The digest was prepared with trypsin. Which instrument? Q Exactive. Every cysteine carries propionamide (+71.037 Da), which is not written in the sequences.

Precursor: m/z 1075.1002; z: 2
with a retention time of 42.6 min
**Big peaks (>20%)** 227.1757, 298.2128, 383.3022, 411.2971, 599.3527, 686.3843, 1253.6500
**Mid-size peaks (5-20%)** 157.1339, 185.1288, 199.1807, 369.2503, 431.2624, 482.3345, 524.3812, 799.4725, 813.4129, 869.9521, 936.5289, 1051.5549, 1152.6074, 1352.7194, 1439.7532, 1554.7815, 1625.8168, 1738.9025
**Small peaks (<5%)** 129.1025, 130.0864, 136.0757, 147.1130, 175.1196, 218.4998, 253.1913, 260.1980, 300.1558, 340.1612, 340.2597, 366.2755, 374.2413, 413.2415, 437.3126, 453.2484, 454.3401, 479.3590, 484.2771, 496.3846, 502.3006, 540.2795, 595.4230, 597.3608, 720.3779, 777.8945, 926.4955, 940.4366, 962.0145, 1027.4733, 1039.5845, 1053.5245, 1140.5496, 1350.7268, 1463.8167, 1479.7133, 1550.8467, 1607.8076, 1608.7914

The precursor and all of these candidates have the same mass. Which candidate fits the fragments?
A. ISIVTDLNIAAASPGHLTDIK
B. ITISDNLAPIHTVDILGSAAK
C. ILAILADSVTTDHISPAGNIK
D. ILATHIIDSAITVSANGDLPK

ILAILADSVTTDHISPAGNIK, option C. b and y ion matches: 2 for A, 1 for B, 31 for C and 5 for D.

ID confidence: almost certain
Identified fragments:
298.2128: b3
227.1757: b2
411.2971: b4
686.3843: y7
599.3527: y6
383.3022: a4
1253.6500: y12
199.1807: a2
1625.8168: y16
936.5289: y9
369.2503: int(AILA)
1554.7815: y15
1738.9025: y17
1439.7532: y14
185.1288: int(LA)
157.1339: int(LA-CO)
799.4725: y8
1152.6074: y11
1051.5549: y10
869.9521: y17(2+)
524.3812: b5
1352.7194: y13
431.2624: y4
813.4129: y16(2+)
962.0145: y19(2+)
926.4955: y18(2+)
147.1130: y1
720.3779: y14(2+)
496.3846: a5
300.1558: int(LAD)
1350.7268: b13
1550.8467: b15
260.1980: y2
129.1025: y1-H2O
413.2415: int(ILAD)
340.1612: int(PAGN)
595.4230: b6
1463.8167: b14
453.2484: int(PAGNI)
1608.7914: y16-NH3
777.8945: y15(2+)
130.0864: y1-NH3
1607.8076: y16-H2O
502.3006: y5
374.2413: y3